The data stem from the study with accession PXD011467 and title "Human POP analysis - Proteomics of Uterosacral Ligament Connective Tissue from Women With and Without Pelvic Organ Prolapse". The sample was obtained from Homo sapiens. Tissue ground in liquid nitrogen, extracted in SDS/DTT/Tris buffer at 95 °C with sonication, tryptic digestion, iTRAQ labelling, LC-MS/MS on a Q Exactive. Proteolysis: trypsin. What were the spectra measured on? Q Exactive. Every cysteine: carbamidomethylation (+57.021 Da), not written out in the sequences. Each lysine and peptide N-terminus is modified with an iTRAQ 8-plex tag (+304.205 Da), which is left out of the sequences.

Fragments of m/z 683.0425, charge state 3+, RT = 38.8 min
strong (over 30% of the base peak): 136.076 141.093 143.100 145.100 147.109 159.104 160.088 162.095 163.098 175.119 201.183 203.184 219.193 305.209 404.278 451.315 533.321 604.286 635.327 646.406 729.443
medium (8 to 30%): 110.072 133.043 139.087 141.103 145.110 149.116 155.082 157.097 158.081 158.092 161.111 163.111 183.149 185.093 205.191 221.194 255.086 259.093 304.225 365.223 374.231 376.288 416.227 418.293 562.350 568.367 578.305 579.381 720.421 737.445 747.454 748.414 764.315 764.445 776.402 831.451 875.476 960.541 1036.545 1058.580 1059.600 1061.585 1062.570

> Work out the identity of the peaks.
136.076,imm(Y)
305.209,whole tag
376.288,a1
404.278,b1
451.315,y1
533.321,b2
562.350,y2-NH3
579.381,y2
646.406,b3
720.421,y4-NH3
729.443,b4-H2O
737.445,y4
747.454,b4
1036.545,y7

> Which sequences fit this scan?
VEITYTPSDGTQK
Match confidence: 99%

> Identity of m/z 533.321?
m/z 533.321 is b2: the first 2 residues (VE), charge 1+.

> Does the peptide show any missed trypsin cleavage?
No site was missed.